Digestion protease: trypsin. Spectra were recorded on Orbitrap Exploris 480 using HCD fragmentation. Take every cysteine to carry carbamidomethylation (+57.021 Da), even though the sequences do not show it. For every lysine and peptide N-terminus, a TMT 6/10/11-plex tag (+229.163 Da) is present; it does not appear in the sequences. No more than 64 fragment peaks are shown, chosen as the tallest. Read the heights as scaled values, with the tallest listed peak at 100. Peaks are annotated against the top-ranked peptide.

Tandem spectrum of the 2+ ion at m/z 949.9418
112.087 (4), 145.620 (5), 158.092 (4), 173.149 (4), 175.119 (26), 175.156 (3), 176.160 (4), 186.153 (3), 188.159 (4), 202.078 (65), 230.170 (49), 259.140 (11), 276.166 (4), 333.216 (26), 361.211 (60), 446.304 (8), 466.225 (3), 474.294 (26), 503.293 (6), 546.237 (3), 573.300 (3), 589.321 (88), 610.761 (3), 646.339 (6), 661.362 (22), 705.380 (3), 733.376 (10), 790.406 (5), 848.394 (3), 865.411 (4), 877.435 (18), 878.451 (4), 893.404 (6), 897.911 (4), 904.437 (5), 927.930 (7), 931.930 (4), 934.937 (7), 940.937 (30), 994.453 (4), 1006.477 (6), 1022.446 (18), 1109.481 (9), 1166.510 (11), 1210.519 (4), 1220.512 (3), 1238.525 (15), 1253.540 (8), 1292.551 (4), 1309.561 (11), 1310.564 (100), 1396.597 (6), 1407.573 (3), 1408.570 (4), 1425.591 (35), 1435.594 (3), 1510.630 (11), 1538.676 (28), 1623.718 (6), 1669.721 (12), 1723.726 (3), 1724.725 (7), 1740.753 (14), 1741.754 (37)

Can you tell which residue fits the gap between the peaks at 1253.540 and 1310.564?
The peaks are 57.024 apart, matching glycine (G) with residue mass 57.021.

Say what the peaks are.
| m/z | ion |
|---|---|
| 175.119 | y1 |
| 276.166 | y2 |
| 503.293 | y5 |
| 661.362 | y7 |
| 790.406 | y8 |
| 877.435 | y9 |
| 1006.477 | y10 |
| 1166.510 | y11 |
| 1253.540 | y12 |
| 1310.564 | y13 |
| 1425.591 | y14 |
| 1538.676 | y15 |
| 361.211 | b1 |
| 474.294 | b2 |
| 589.321 | b3 |
| 646.339 | b4 |
| 733.376 | b5 |
| 893.404 | b6 |
| 1022.446 | b7 |
| 1109.481 | b8 |
| 1238.525 | b9 |
| 1309.561 | b10 |
| 1396.597 | b11 |
| 1510.630 | b13 |
| 1623.718 | b14 |
| 158.092 | y1-NH3 |
| 259.140 | y2-NH3 |
| 573.300 | y6-NH3 |
| 1407.573 | y14-H2O |
| 1408.570 | y14-NH3 |
| 1220.512 | b9-H2O |
| 1435.594 | b12-H2O |
| 333.216 | a1 |
| 446.304 | a2 |
| 705.380 | a5 |
| 865.411 | a6 |
| 994.453 | a7 |
| 1210.519 | a9 |
| 940.937 | prec-H2O++ |
| 112.087 | immonium R-NH3 |
| 230.170 | whole tag |

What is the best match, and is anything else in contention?
1. MIN[Deamidated]GSCESEASGGITR (very high)

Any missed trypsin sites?
None were missed.

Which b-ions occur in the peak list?
b1, b2, b3, b4, b5, b6, b7, b8, b9, b10, b11, b13 and b14.